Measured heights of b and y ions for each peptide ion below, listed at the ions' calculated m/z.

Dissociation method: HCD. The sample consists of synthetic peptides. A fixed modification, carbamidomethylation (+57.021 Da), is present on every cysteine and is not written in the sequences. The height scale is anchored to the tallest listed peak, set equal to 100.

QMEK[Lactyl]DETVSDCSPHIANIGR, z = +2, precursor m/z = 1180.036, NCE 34
	175.119 67.92 "y1"
	232.140 26.73 "y2"
	260.106 22.44 "b2"
	345.224 14.86 "y3"
	389.149 20.36 "b3"
	459.267 36.43 "y4"
	530.305 100.00 "y5"
	643.389 28.27 "y6"
	704.292 7.87 "b5"
	780.448 14.76 "y7"
	877.500 54.49 "y8"
	964.532 17.15 "y9"

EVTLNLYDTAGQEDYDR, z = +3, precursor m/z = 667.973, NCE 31
	175.119 64.89 "y1"
	227.108 7.49 "y3++"
	229.118 30.71 "b2"
	284.622 2.04 "y4++"
	290.146 19.46 "y2"
	330.166 17.93 "b3"
	349.143 3.52 "y5++"
	413.172 2.52 "y6++"
	453.209 30.30 "y3"
	527.725 3.67 "y9++"
	557.293 8.29 "b5"
	568.236 42.85 "y4"
	585.239 1.03 "y10++"
	666.771 0.97 "y11++"
	670.377 15.26 "b6"
	697.279 49.73 "y5"
	825.337 17.16 "y6"
	833.440 2.96 "b7"
	882.359 100.00 "y7"
	887.400 0.83 "y15++"
	953.396 28.47 "y8"
	1054.444 7.03 "y9"
	1169.471 22.23 "y10"
	1332.534 3.20 "y11"

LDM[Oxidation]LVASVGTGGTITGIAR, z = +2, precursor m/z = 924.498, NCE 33
	175.119 25.39 "y1"
	229.118 6.39 "b2"
	246.156 5.62 "y2"
	376.154 70.41 "b3"
	416.262 5.12 "y4"
	489.238 21.35 "b4"
	517.309 9.82 "y5"
	588.306 6.93 "b5"
	659.343 4.39 "b6"
	788.462 7.06 "y8"
	845.484 19.85 "y9"
	946.532 16.77 "y10"
	1003.553 100.00 "y11"
	1102.621 30.88 "y12"
	1189.654 61.43 "y13"
	1260.691 96.44 "y14"
	1359.759 24.94 "y15"
	1472.843 4.55 "y16"

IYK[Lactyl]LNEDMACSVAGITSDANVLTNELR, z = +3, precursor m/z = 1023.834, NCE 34
	175.119 22.31 "y1"
	288.203 27.59 "y2"
	417.246 10.31 "y3"
	474.737 7.21 "b7++"
	477.271 62.30 "b3"
	515.288 3.57 "y9++"
	531.289 16.20 "y4"
	540.258 13.71 "b8++"
	575.776 16.38 "b9++"
	590.355 10.27 "b4"
	632.336 37.84 "y5"
	704.398 10.20 "b5"
	745.420 67.04 "y6"
	833.440 6.62 "b6"
	844.489 21.62 "y7"
	948.467 36.18 "b7"
	958.532 35.67 "y8"
	1029.569 45.85 "y9"
	1079.508 16.59 "b8"
	1144.596 39.48 "y10"
	1150.545 11.36 "b9"
	1231.628 62.79 "y11"
	1297.115 9.17 "y24++"
	1332.675 100.00 "y12"
	1397.173 3.93 "y25++"
	1445.759 15.54 "y13"
	1502.781 46.66 "y14"
	1573.818 27.00 "y15"

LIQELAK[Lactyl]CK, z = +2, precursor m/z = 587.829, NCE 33
	147.113 52.73 "y1"
	227.175 100.00 "b2"
	355.234 26.39 "b3"
	484.277 33.59 "b4"

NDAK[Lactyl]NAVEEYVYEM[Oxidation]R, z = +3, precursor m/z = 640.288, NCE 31
	175.119 61.96 "y1"
	230.077 10.56 "b2"
	301.114 19.60 "b3"
	307.634 12.49 "y4++"
	308.140 11.23 "b5++"
	322.154 21.08 "y2"
	343.659 11.13 "b6++"
	393.193 3.41 "b7++"
	438.700 3.30 "y6++"
	451.197 31.62 "y3"
	457.714 6.43 "b8++"
	501.230 30.42 "b4"
	503.221 3.99 "y7++"
	522.236 6.36 "b9++"
	614.260 100.00 "y4"
	615.273 56.49 "b5"
	617.276 0.71 "y9++"
	686.310 55.76 "b6"
	713.329 38.13 "y5"
	785.379 14.70 "b7"
	799.354 10.57 "b13++"
	845.393 5.85 "y13++"
	876.392 30.66 "y6"
	914.421 19.32 "b8"
	1005.435 19.27 "y7"
	1043.464 13.28 "b9"
	1134.477 31.45 "y8"
	1206.527 8.64 "b10"
	1233.546 2.28 "y9"
	1304.583 1.16 "y10"
	1305.596 3.13 "b11"

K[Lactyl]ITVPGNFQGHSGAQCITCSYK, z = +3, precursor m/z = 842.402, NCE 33
	147.113 27.64 "y1"
	310.176 24.54 "y2"
	314.207 73.93 "b2"
	397.208 29.91 "y3"
	415.255 100.00 "b3"
	514.324 5.03 "b4"
	557.239 2.99 "y4"
	658.286 4.44 "y5"
	733.873 3.66 "b14++"
	929.404 8.65 "y16++"
	1006.441 5.11 "y18++"
	1468.631 14.14 "y13"
	1857.801 5.98 "y16"